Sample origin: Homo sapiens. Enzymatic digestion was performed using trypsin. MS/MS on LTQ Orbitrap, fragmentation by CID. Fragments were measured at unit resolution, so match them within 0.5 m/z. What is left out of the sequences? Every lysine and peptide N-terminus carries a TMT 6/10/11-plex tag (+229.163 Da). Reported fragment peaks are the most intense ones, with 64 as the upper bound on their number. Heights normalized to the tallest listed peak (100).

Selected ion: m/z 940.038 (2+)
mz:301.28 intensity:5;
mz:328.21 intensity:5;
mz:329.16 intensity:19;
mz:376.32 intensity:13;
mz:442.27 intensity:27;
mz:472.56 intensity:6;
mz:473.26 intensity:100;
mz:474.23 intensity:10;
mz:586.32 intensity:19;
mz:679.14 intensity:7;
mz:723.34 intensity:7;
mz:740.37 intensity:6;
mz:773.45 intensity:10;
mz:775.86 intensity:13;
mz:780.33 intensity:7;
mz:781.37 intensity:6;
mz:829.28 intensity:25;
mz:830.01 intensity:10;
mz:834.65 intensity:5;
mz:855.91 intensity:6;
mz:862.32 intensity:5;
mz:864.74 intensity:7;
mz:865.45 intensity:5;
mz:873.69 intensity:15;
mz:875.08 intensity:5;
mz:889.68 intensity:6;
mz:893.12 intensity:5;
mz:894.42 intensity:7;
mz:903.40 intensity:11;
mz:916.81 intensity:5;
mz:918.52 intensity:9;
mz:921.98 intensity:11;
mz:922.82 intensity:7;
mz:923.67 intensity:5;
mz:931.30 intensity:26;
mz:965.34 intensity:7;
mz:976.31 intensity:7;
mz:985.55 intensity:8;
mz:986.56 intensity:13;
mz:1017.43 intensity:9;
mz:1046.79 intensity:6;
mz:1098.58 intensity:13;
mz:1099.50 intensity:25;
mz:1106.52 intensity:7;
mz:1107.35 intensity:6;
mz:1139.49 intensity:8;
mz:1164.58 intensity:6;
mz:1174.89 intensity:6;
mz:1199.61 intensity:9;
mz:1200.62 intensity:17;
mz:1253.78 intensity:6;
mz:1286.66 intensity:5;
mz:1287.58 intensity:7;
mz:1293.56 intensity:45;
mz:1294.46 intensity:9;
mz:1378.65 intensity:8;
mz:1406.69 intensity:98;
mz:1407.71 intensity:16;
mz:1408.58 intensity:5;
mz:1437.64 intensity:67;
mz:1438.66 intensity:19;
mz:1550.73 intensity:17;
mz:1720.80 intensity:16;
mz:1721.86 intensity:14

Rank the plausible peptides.
VLPSNYNFEIPK
Assignment confidence: secure, 99%

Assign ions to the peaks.
- y1, 376.32
- y2, 473.26
- y3, 586.32
- y5, 862.32
- y7, 1139.49
- y10, 1437.64
- y11, 1550.73
- y11++, 775.86
- b1, 329.16
- b2, 442.27
- b5, 740.37
- b6, 903.40
- b7, 1017.43
- b8, 1164.58
- b9, 1293.56
- b10, 1406.69
- b5-NH3, 723.34
- a1, 301.28
- a10, 1378.65
- p-H2O++, 931.30
- y2 13C, 474.23
- b9 13C, 1294.46
- b10 13C, 1407.71
- y10 13C, 1438.66